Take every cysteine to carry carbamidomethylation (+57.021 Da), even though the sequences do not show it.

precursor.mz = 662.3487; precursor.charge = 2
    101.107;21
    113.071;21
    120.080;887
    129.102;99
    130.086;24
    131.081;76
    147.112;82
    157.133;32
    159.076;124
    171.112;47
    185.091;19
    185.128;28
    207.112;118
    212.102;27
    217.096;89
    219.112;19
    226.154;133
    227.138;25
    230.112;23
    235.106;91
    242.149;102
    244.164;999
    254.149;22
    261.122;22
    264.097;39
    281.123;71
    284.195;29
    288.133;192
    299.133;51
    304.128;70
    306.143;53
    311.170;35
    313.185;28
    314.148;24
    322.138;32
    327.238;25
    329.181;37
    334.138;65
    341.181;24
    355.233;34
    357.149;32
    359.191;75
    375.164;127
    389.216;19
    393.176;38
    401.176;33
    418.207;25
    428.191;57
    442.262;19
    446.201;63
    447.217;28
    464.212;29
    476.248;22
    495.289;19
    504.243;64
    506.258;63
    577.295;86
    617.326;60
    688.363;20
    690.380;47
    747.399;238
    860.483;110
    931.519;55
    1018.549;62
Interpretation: ASFSAIGLAFDPK
Confidence: high
Not ruled out: none
Formula: C62H94N14O18 | Error: -3.2 ppm | Explained intensity: 85% | Bonds covered: 11 of 12 | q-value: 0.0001
Peak annotations:
| m/z | ion |
|---|---|
| 101.107 | K immonium |
| 120.080 | F immonium |
| 129.102 | y1-H2O |
| 130.086 | y1-NH3 |
| 131.081 | a2 |
| 147.112 | y1 |
| 157.133 | AI-CO internal |
| 159.076 | b2 |
| 171.112 | IG internal |
| 185.128 | AI internal |
| 207.112 | SF-CO internal |
| 217.096 | SF-H2O internal |
| 219.112 | AF internal |
| 226.154 | y2-H2O |
| 227.138 | y2-NH3 |
| 235.106 | SF internal |
| 242.149 | AIG internal |
| 244.164 | y2 |
| 284.195 | IGL internal |
| 288.133 | b3-H2O |
| 304.128 | SFS-H2O internal |
| 306.143 | b3 |
| 322.138 | SFS internal |
| 329.181 | SAIG internal |
| 334.138 | AFD internal |
| 341.181 | y3-H2O |
| 355.233 | AIGL internal |
| 359.191 | y3 |
| 375.164 | b4-H2O |
| 389.216 | GLAF internal |
| 393.176 | b4 |
| 446.201 | b5-H2O |
| 464.212 | b5 |
| 506.258 | y4 |
| 577.295 | b6 |
| 690.380 | y6 |
| 747.399 | b8 |
| 860.483 | y8 |
| 931.519 | y9 |
| 1018.549 | y10 |

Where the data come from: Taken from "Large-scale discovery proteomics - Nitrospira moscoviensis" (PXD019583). The sample under study is from Nitrospira moscoviensis. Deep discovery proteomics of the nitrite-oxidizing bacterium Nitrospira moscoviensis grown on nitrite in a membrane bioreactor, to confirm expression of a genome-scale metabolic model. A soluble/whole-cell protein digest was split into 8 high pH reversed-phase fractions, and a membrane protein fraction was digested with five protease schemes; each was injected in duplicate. Recorded for this sample: run type: fraction series; strain: M-1; genome: NZ_CP011801.1; material: cells; medium: NOB mineral salts medium with nitrite; setting: membrane bioreactor, steady state; extract: soluble protein fraction, high pH reversed-phase fractionated; fraction: high pH fraction 7. Digest: trypsin. The measurements were made on Q Exactive.